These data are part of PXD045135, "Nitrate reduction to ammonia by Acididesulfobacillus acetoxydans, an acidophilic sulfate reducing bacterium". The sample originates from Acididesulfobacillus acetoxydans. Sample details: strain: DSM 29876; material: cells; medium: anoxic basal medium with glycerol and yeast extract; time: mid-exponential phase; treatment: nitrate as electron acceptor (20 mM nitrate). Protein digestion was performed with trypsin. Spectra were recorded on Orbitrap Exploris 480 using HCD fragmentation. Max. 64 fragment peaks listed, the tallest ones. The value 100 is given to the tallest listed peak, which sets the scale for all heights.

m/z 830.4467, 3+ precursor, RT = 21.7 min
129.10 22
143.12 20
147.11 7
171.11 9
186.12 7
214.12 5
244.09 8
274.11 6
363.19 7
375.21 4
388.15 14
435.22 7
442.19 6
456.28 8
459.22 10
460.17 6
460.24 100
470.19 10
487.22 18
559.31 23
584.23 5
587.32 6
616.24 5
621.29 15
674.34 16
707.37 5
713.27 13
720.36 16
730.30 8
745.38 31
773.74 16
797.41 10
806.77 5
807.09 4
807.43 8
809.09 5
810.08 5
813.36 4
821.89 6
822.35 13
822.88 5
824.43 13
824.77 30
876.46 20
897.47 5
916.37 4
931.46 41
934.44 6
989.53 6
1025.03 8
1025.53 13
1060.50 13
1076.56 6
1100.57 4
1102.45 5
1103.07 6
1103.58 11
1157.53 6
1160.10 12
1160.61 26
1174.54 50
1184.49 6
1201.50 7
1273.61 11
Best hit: AVNGVNFRLEKGQSLGVVGESGSGK 90%
Elemental formula: C106H177N33O36
Precursor error: +6.0 ppm
Bond coverage: 11 of 24
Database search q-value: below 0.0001
Taxon: Acididesulfobacillus acetoxydans
Observed mass: 2488.318 Da
Order taken from the database: A1-V2, G4-V5, N6-E10, K11-Q13, G16-V17, G19-E20, S21-G24
Peak labels:
mz,ion
129.10,y1-H2O
143.12,a2
147.11,y1
171.11,b2
186.12,y2-H2O
435.22,y5
621.29,y7
707.37,b13^2
720.36,y8
773.74,y23^3
807.43,y17-H2O^2
824.43,precursor-H2O^3
824.77,precursor-NH3^3
876.46,y10
989.53,y11
1025.03,y20^2
1025.53,y20^2 13C
1076.56,y12
1100.57,b10
1103.07,y22^2
1103.58,y22^2 13C
1160.10,y23^2
Probably mixed in: SGENVNEWADVPSEK/2 at m/z 830.88, with b3 274.11, y3 363.19, b4 388.15, y4 460.24, b5 487.22, y5 559.31, y6 674.34, b7 730.30, y9 1060.50, b10 1102.45, y10 1174.54, b11 1201.50, y11 1273.61